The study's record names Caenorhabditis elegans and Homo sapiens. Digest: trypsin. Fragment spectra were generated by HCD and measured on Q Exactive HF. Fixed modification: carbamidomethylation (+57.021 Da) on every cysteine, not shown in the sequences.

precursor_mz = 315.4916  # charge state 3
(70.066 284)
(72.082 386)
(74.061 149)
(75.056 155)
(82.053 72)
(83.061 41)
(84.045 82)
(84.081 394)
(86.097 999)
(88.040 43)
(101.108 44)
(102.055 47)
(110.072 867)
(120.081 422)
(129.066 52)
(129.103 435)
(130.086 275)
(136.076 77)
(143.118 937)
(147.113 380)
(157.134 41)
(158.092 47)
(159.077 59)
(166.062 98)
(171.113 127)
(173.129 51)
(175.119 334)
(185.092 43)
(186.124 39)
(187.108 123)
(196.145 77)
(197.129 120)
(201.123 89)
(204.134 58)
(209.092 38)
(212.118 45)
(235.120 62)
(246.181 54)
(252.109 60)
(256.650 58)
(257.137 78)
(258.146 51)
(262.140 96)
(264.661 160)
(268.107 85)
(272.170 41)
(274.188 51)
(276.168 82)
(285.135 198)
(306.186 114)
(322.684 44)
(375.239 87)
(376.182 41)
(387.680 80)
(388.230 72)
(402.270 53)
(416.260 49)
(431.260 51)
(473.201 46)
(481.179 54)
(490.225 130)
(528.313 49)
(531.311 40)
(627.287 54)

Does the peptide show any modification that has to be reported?
No, none.

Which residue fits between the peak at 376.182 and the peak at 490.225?
The residue mass of asparagine (N) is 114.043, which matches the gap of 114.043.

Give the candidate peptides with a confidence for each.
GIFHNNDK
Confidence in the match: secure, 99%
Runners-up: none found

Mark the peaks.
{"y(1)++": 74.06, "immonium K-NH3": 84.08, "immonium L/I": 86.10, "immonium D": 88.04, "immonium K": 101.11, "immonium H": 110.07, "immonium F": 120.08, "y(1)-H2O+": 129.10, "y(1)-NH3+": 130.09, "a(2)+": 143.12, "y(1)+": 147.11, "b(2)+": 171.11, "int(HN)": 252.11, "int(FH-CO)": 257.14, "y(2)+": 262.14, "int(FH)": 285.14, "y(3)+": 376.18, "y(6)++": 387.68, "y(4)-NH3+": 473.20, "int(HNND)": 481.18, "y(4)+": 490.23, "y(5)+": 627.29}